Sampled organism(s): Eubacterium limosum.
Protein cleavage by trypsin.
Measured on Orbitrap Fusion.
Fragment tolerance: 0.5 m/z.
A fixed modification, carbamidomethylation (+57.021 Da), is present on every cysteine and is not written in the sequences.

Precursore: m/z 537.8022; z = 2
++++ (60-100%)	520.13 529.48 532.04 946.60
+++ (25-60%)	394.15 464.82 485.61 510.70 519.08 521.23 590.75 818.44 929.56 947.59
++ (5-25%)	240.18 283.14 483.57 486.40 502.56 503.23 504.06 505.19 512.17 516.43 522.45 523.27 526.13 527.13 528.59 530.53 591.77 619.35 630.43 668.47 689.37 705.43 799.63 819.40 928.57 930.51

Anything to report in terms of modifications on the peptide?
None to report.

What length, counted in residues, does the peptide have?
9 residues long.

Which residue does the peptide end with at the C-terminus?
K, lysine.

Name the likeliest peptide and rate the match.
KQIANIMEK
Confidence: 0.99

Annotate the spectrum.
520.13 → y4
705.43 → y6 +AN
818.44 → y7 +I
946.60 → y8 +Q
668.47 → b6
799.63 → b7 +M
928.57 → b8 +E
503.23 → y4-NH3
240.18 → b2-NH3
464.82 → b8^2+ or y8-H2O^2+
521.23 → y4 isotope
819.40 → y7 isotope
947.59 → y8 isotope

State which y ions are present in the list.
y4, y6, y7 and y8.